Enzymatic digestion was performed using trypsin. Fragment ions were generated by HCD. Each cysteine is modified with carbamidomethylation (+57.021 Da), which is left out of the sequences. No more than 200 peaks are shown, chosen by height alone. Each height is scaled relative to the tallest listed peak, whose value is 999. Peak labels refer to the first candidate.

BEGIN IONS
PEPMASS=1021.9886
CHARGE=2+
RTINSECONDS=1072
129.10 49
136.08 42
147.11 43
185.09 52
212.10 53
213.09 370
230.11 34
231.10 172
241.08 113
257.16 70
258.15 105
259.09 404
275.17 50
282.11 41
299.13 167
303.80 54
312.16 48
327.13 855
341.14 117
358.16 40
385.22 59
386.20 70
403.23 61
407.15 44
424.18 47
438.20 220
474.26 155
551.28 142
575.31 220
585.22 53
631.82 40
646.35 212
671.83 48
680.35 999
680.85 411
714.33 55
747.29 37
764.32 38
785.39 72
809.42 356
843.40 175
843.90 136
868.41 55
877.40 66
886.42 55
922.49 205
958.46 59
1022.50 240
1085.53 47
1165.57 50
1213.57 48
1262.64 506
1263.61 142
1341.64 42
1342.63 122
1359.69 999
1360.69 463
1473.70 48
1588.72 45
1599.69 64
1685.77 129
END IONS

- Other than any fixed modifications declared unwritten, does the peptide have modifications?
  No modifications to list.

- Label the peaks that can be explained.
  y1 (147.11), y2 (275.17), y3 (403.23), y4 (474.26), y5 (575.31), y6 (646.35), y7 (809.42), y8 (922.49), y10 (1165.57), y11 (1262.64), y11++ (631.82), y12 (1359.69), y12++ (680.35), y13 (1473.70), y15++ (843.40), b2 (259.09), b3 (358.16), y1-H2O (129.10), y2-H2O (257.16), y2-NH3 (258.15), y3-H2O (385.22), y3-NH3 (386.20), y12-NH3++ (671.83), b2-H2O (241.08), b7-NH3 (764.32), a2 (231.10), internal PD-CO (185.09), internal NP (212.10), internal PD (213.09), internal VPD (312.16), internal PDN (327.13), internal PNE (341.14), internal PDNP (424.18), internal PPNE (438.20), internal PPNEI (551.28), immonium Y (136.08), y12++ isotope (680.85), y15++ isotope (843.90), y12 isotope (1360.69)

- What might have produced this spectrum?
  EEVPDNPPNEIYATAQQK
Match confidence: 99%